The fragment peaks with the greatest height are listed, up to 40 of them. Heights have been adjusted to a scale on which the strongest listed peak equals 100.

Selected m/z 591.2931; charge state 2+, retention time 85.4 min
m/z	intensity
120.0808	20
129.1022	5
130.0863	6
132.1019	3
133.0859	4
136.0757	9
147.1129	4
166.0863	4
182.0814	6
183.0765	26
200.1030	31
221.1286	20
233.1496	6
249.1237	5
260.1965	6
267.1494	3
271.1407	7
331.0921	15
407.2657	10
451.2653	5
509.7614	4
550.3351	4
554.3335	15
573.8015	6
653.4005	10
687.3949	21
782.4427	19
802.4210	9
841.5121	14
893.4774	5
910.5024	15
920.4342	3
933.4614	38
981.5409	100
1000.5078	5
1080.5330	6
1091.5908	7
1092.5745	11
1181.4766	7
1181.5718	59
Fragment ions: y1 +Y 182.0814; y3 +LR 451.2653; y4 +V 550.3351; y5 +H 687.3949; y6 +D 802.4210; y7 +M 933.4614; y8 +F 1080.5330; b2 +TF 249.1237; b8 1000.5078; a2 221.1286; prec 1181.5718; Imm-F 120.0808; Imm-Y 136.0757
Candidates, best first:
1. TFMDHVLRY [99%]
Modified residues: none
Formula: C54H80N14O14S
Theoretical neutral mass: 1180.5699 Da
Error: +1.5 ppm
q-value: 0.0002
Protein: ATP-citrate synthase (ACLY, P53396)
Organism: Homo sapiens
Likely also present: AQAQEVFFLK [z=2] - y1 147.1129; b2 200.1030; y2 260.1965; b3 271.1407; y3 407.2657; y4 554.3335; y5 653.4005; y6 782.4427; y7 910.5024; y8 981.5409

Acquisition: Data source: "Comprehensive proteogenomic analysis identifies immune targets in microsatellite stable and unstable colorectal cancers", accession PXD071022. The biological source of the sample is Homo sapiens. No enzymatic digestion preceded the measurement of these peptides. The mass spectrometer was Orbitrap Ascend.